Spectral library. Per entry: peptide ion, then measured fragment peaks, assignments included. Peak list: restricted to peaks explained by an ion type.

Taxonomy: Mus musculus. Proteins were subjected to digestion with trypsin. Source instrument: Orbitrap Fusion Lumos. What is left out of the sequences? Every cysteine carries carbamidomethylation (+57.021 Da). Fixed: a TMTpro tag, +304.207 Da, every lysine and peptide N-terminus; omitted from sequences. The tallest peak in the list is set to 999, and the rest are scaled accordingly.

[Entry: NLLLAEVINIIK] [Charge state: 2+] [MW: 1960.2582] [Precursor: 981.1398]
MZ  Intensity  label
200.140  38  internal IN-CO
201.087  53  internal AE
228.136  106  internal IN
300.156  59  internal AEV
305.216  251  whole tag
314.173  60  internal LAE
327.204  50  internal VIN
341.219  55  internal INI
391.265  87  a1
413.240  49  internal LAEV
419.259  759  b1
451.322  715  y1
504.350  244  a2
532.344  735  b2
564.406  417  y2
617.431  121  a3
628.400  36  b3-NH3
645.429  999  b3
677.492  166  y3
730.513  61  a4
758.514  669  b4
774.513  46  y4-NH3
791.533  230  y4
829.550  382  b5
904.619  137  y5
941.575  38  b6-NH3
958.593  633  b6
1003.681  62  y6
1029.665  37  a7
1057.665  291  b7
1170.756  115  b8
1203.776  35  y8
//
Est. probability: 99%

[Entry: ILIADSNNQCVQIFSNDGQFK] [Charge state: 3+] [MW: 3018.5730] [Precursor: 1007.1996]
MZ  Intensity  label
101.072  145  Imm-Q
120.082  211  Imm-F
185.129  68  internal IA
228.136  73  internal VQ
230.078  108  internal ND
232.113  187  internal CV-CO
242.151  53  internal QI
260.107  93  internal CV
289.097  65  internal QC
305.216  164  whole tag
317.109  91  internal DSN
388.166  162  internal QCV
390.306  120  a1
418.299  571  b1
451.321  625  y1
531.384  782  b2
598.388  536  y2
616.474  74  a3
644.467  999  b3
715.508  736  b4
726.453  95  y3
783.473  311  y4
830.531  688  b5
898.496  115  y5
899.548  75  b6-H2O
917.568  293  b6
1012.551  140  y6
1099.578  218  y7
1229.617  72  y8-NH3
1246.647  206  y8
//
Est. probability: 99%